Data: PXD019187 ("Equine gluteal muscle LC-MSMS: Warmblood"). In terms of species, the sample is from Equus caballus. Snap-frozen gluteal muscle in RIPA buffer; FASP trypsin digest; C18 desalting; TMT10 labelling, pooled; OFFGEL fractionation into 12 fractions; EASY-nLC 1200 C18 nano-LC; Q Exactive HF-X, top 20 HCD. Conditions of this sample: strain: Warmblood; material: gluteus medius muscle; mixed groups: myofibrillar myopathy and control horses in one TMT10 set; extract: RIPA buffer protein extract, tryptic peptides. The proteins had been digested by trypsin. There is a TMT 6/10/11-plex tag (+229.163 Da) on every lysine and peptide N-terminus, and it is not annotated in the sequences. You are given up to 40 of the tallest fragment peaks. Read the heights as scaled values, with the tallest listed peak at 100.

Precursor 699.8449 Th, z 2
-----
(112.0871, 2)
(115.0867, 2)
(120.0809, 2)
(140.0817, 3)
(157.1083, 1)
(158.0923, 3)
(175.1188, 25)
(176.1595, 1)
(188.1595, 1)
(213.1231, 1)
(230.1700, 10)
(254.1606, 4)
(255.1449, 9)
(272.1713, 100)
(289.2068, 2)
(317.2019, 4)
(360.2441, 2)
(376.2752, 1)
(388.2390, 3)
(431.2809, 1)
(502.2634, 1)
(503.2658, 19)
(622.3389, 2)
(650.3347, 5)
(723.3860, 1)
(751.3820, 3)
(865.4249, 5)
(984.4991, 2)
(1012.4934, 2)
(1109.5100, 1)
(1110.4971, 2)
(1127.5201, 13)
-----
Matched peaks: 272.17: y(2) | 175.12: y(1) | 503.27: b(3) | 1127.52: b(8) | 230.17: tag ion | 255.14: y(2)-NH3 | 865.42: b(6) | 650.33: b(4) | 317.20: b(1) | 254.16: y(2)-H2O | 388.24: b(2) | 751.38: b(5) | 158.09: y(1)-NH3 | 360.24: a(2) | 120.08: immonium F | 1012.49: b(7) | 622.34: a(4) | 1110.50: b(8)-NH3 | 112.09: immonium R-NH3 | 289.21: a(1) | 984.50: a(7) | 723.39: a(5) | 157.11: y(1)-H2O | 1109.51: b(8)-H2O
Plausible peptides:
* SADFTNFDPR (99%)
PTMs: only the fixed ones | Chemical formula: C59[13C]4H92N15[15N]O20 | Theoretical neutral mass: 1397.6778 Da | Error: -1.8 ppm | Explained intensity: 95% | Bonds covered: 9 of 9 | From protein: Carbonic anhydrase (CA2, F6YS25) | Residues: 261-270